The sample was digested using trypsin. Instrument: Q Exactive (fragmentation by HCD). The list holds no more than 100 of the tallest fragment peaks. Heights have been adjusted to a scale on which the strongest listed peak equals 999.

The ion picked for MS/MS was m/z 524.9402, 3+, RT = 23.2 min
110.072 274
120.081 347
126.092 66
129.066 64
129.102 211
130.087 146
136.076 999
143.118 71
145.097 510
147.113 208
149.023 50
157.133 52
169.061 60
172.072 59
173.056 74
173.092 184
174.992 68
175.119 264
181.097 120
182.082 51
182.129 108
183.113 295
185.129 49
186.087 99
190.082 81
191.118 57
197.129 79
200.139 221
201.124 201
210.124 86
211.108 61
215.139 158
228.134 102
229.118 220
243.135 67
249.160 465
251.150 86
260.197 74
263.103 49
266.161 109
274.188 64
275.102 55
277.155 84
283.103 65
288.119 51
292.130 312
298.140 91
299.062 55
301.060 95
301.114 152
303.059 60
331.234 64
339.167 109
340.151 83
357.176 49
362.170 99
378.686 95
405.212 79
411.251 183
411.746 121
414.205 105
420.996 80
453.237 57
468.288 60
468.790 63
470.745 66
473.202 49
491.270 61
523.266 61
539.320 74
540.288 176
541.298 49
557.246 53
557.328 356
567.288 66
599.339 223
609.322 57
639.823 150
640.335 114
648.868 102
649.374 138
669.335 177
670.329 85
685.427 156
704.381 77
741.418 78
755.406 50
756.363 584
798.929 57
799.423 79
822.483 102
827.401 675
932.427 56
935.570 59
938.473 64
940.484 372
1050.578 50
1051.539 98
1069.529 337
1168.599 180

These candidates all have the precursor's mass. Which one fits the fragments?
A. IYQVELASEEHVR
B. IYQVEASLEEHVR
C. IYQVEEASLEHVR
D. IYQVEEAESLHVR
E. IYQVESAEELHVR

Answer: A (IYQVELASEEHVR). b and y ions matched: 15 for A, 11 for B, 10 for C, 9 for D and 9 for E.

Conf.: confident, 99%
Interpreted peaks:
175.119	y1
274.188	y2
411.251	y3
540.288	y4
669.335	y5
756.363	y6
378.686	y6++
827.401	y7
414.205	y7++
940.484	y8
470.745	y8++
1069.529	y9
1168.599	y10
277.155	b2
405.212	b3
523.266	y4-NH3
639.823	y11-H2O++
249.160	a2
288.119	ASE internal
339.167	QVE-H2O internal
357.176	QVE internal
110.072	Imm-H
136.076	Imm-Y